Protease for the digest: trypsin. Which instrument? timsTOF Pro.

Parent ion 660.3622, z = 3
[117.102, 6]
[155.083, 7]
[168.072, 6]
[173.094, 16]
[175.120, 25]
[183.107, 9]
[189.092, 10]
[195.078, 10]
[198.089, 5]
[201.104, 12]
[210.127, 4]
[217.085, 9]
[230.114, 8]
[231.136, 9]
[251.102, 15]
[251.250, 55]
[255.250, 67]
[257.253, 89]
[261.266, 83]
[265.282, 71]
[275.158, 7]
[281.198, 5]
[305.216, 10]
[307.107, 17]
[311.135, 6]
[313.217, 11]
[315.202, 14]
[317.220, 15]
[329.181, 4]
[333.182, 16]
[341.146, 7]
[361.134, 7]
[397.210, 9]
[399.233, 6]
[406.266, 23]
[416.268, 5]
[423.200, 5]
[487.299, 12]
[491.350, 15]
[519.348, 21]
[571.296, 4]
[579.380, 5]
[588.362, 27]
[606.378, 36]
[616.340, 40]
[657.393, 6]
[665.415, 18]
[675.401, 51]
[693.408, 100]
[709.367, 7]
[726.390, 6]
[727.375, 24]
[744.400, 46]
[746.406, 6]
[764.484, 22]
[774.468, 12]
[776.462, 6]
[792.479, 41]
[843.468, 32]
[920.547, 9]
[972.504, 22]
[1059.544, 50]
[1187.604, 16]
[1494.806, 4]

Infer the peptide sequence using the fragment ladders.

For the precursor at m/z 660.3622 in charge state 3+, the neutral mass is 1978.065 Da.

y series, read from the C-terminus, beginning at water plus a proton (19.018):
y1 175.120: +156.102 = R
y3 416.268: +241.148 = maybe L/I + Q; order not shown
y4 487.299: +71.031 = A
y5 616.340: +129.041 = E
y6 744.400: +128.060 = Q
y7 843.468: +99.068 = V
y8 972.504: +129.036 = E
y9 1059.544: +87.040 = S
y10 1187.604: +128.060 = Q
Delta mass, final y ion to intact peptide (MH+): 791.47 = an unassigned stretch

b series | from N-terminus | start H+ (1.007):
b1 406.266: +405.259 = T with the terminal +304.21
b2 519.348: +113.082 = L/I
b3 606.378: +87.030 = S
b4 693.408: +87.030 = S
b5 792.479: +99.071 = V
b6 920.547: +128.068 = Q

Combined: (+304.21)-TLSSVQSEVQEA<241.148>R. These steps give only the mass of each gap. I and L are not distinguished.

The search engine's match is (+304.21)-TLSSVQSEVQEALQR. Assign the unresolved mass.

241.148 = LQ (calculated 241.143)
Total: 1978.066 Da calculated, 1978.065 Da from the precursor.

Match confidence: very high, 99%
Annotated peaks: 175.120 y1; 305.216 cleaved tag; 399.233 y3-NH3; 406.266 b1; 416.268 y3; 487.299 y4; 491.350 a2; 519.348 b2; 588.362 b3-H2O; 606.378 b3; 616.340 y5; 665.415 a4; 675.401 b4-H2O; 693.408 b4; 726.390 y6-H2O; 727.375 y6-NH3; 744.400 y6; 764.484 a5; 774.468 b5-H2O; 792.479 b5; 843.468 y7; 920.547 b6; 972.504 y8; 1059.544 y9; 1187.604 y10